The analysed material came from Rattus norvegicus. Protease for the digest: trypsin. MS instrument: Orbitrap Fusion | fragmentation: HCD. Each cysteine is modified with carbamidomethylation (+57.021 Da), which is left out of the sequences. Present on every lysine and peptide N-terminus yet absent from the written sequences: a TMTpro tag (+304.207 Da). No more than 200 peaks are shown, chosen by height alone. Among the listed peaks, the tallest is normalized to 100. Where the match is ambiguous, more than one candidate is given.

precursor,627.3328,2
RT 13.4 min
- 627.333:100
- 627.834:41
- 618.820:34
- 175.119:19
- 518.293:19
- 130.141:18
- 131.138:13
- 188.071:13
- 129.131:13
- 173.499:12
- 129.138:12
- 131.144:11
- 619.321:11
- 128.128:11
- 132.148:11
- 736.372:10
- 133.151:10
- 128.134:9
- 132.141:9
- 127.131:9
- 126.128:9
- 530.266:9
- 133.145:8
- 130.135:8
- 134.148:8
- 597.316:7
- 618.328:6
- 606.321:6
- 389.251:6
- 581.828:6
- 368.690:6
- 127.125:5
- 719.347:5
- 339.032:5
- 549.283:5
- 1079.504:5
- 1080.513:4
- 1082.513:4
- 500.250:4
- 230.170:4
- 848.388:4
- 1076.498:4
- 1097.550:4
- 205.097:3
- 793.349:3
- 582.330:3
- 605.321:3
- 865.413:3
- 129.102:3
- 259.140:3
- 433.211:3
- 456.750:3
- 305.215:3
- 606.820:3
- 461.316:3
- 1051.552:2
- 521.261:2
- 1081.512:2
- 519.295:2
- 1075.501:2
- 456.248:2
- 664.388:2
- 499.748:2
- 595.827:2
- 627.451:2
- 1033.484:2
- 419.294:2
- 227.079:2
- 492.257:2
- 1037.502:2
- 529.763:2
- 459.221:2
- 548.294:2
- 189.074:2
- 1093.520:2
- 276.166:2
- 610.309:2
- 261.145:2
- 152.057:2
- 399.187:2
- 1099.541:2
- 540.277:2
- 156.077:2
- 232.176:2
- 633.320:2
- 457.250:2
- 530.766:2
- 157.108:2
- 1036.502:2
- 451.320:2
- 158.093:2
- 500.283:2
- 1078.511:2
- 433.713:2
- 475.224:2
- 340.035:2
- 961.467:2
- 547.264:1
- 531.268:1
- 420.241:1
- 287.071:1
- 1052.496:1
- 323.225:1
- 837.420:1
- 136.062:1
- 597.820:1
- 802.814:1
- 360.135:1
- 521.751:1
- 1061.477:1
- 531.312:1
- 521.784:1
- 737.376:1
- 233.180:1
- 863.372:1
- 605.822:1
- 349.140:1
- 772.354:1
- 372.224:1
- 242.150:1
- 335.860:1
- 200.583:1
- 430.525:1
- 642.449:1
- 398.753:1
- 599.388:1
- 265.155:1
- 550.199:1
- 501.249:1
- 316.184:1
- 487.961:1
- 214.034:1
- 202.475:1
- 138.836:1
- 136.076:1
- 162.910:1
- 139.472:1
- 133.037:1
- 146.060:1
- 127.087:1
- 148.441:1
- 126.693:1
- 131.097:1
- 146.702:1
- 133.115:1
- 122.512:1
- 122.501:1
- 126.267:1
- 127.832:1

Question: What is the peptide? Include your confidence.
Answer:
#1 RCDELTR (99%)

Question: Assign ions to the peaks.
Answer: 126.128 is tag reporter, 127.125 is tag reporter, 127.131 is tag reporter, 128.128 is tag reporter, 128.134 is tag reporter, 129.131 is tag reporter, 129.138 is tag reporter, 130.135 is tag reporter, 130.141 is tag reporter, 131.138 is tag reporter, 131.144 is tag reporter, 132.141 is tag reporter, 132.148 is tag reporter, 133.145 is tag reporter, 133.151 is tag reporter, 134.148 is tag reporter, 157.108 is y1-H2O, 158.093 is y1-NH3, 175.119 is y1, 259.140 is y2-NH3, 276.166 is y2, 305.215 is intact tag, 372.224 is y3-NH3, 389.251 is y3, 433.211 is b4^2, 433.713 is b4^2+i, 461.316 is b1, 500.283 is y4-H2O, 518.293 is y4, 519.295 is y4+i, 540.277 is b6^2, 618.328 is prec-H2O^2, 618.820 is prec-NH3^2, 619.321 is prec-NH3^2+i, 627.333 is prec^2, 627.834 is prec^2+i, 633.320 is y5, 719.347 is b3-NH3, 736.372 is b3, 737.376 is b3+i, 793.349 is y6, 837.420 is a4, 848.388 is b4-NH3, 865.413 is b4, 961.467 is b5-NH3